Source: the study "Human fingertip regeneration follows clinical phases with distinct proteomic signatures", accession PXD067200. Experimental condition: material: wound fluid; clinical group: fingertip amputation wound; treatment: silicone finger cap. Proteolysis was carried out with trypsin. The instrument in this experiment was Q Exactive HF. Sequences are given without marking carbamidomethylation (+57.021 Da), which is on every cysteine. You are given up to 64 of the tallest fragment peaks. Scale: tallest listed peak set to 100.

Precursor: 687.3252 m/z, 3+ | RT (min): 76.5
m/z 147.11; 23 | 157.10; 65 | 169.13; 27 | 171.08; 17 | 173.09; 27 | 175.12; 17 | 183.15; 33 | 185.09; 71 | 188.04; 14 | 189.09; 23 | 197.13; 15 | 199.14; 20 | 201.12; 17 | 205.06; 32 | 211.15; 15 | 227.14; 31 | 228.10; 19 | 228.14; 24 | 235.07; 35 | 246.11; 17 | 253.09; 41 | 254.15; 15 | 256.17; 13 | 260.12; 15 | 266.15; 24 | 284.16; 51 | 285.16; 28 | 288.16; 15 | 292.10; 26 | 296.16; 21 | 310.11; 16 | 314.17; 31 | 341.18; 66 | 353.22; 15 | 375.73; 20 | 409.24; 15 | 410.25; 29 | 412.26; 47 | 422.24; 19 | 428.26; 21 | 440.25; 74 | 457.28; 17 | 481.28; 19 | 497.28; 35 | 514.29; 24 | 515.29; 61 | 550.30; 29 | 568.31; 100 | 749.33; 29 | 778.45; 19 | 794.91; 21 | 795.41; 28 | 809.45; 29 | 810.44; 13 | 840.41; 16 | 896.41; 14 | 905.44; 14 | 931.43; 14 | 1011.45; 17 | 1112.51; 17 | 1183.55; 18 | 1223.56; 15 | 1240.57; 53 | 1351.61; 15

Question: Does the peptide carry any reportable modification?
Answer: Reportable modification: yes; oxidation on M18.

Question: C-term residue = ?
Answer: S, serine.

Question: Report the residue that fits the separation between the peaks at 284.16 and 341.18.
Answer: The residue mass of glycine (G) is 57.02, which matches the gap of 57.02.

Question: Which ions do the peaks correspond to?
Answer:
  568.31 b6
  440.25 b5
  185.09 b2
  341.18 b4
  157.10 a2
  284.16 b3
  412.26 a5
  253.09 y2
  235.07 y2-H2O
  550.30 b6-H2O
  285.16 int. GVQ
  292.10 y3-H2O
  266.15 b3-H2O
  189.09 y2-CH4SO
  778.45 b8
  481.28 int. PVGVQ
  422.24 b5-H2O
  246.11 y3-CH4SO
  310.11 y3
  840.41 b15^2
  254.15 int. PVG
  353.22 int. PVGV
  256.17 a3

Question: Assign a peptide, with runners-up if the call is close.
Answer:
1) SPVGVQPILNEHTFCAGM[Oxidation]S: confident, 99%